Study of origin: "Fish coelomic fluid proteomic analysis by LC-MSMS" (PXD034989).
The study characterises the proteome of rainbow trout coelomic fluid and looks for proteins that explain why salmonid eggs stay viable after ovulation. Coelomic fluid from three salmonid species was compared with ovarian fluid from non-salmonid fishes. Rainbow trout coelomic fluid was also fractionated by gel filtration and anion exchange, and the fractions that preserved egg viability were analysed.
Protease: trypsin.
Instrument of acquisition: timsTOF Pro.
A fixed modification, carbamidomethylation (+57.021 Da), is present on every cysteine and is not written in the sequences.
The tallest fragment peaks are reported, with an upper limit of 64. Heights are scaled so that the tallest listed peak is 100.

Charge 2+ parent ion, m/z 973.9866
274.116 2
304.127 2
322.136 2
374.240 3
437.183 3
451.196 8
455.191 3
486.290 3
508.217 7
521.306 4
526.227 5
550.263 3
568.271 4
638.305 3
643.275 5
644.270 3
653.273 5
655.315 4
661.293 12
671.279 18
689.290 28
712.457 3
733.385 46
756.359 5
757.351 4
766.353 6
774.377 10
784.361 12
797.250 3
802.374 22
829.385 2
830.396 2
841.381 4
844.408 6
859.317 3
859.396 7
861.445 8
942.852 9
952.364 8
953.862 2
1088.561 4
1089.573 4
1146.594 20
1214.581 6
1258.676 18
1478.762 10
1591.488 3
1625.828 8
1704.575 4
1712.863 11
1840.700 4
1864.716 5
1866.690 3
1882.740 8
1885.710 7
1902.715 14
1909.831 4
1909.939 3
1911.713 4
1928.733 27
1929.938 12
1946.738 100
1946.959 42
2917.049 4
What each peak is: y3 = 374.240, y4 = 521.306, y9 = 1088.561, y11 = 1258.676, y13 = 1478.762, y14 = 1625.828, y15 = 1712.863, b3 = 322.136, b5 = 526.227, b6 = 689.290, b7 = 802.374, b8 = 859.396, b3-H2O = 304.127, b4-H2O = 451.196, b5-H2O = 508.217, b6-H2O = 671.279, b7-H2O = 784.361, b8-H2O = 841.381, a6 = 661.293, a7 = 774.377, precursor = 1946.959, internal SFGY = 455.191, y9 13C = 1089.573
Likeliest peptide: SFSFGYIGVNQPEFNIK
Confidence: 0.90
Other contenders: SFSFGYIGVQNPEFNIK 0.10
Two adjacent residues could be the other way round.
Molecular formula: C92H131N21O26; Calculated mass: 1945.9574 Da; Mass error: +0.6 ppm; Intensity explained: 39%; Bonds covered: 9 of 16; Source protein: Uncharacterized protein (A0A8C1LYS0); Residues: 250-266; Neutral mass: 1945.959 Da; Order not fixed by the main ion series: S1-F2, V9-E13, N15-K17